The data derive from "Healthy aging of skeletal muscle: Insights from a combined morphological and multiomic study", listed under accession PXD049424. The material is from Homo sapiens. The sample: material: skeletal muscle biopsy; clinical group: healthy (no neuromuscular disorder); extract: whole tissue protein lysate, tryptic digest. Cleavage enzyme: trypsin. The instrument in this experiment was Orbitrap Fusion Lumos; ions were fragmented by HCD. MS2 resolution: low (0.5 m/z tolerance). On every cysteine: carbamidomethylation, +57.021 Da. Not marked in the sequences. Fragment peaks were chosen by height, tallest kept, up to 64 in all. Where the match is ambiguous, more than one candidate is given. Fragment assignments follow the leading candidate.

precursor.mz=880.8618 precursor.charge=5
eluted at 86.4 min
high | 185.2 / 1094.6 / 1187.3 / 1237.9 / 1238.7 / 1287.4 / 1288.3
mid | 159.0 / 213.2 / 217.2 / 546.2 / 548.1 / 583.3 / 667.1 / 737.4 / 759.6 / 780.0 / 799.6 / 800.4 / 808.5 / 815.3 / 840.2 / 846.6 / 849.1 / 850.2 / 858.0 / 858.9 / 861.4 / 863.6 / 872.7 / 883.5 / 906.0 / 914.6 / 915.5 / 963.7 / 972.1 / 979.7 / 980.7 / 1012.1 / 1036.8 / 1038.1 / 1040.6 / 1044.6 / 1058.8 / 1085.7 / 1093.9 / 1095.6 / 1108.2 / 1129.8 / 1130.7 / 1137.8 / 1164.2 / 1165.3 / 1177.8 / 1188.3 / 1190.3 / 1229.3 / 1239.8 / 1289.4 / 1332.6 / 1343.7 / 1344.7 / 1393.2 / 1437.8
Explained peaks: a2 = 185.2, b2 = 213.2, b10 2+ = 548.1, b5 = 583.3, y11 2+ = 667.1, b7 = 737.4, y6 = 759.6, b15 2+ = 808.5, b16 2+ or y15 2+ = 858.0, y23 3+ = 858.9, b17 2+ or y16 2+ = 914.6, y17 2+ = 972.1, b9 = 979.7, b9 isotope = 980.7, y18 2+ = 1036.8, b10 = 1094.6, b10 isotope = 1095.6, y20 2+ = 1129.8, y21 2+ = 1187.3, y22 2+ = 1237.9, y23 2+ or b24 2+ = 1287.4, y11 = 1332.6, y24 2+ or b25 2+ = 1343.7, y25 2+ = 1393.2
Match: VILKEPGLEDLGTYSVIVTDADEDISASHTLTEEELEKLK
Match confidence: high, 90%
PTMs: none
Calculated monoisotopic mass: 4399.2422 Da
Backbone bonds with an ion: 14 of 39
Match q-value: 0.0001
Protein match: Myomesin-3 (MYOM3, Q5VTT5)
Location: 956-995
Taxon: Homo sapiens
Stretches of unproven order: V1-I2, L3-E5, P6-G7, L8-E9, L11-S15, V16-I17, A21-D22, D24-H29, T30-E34, E35-K40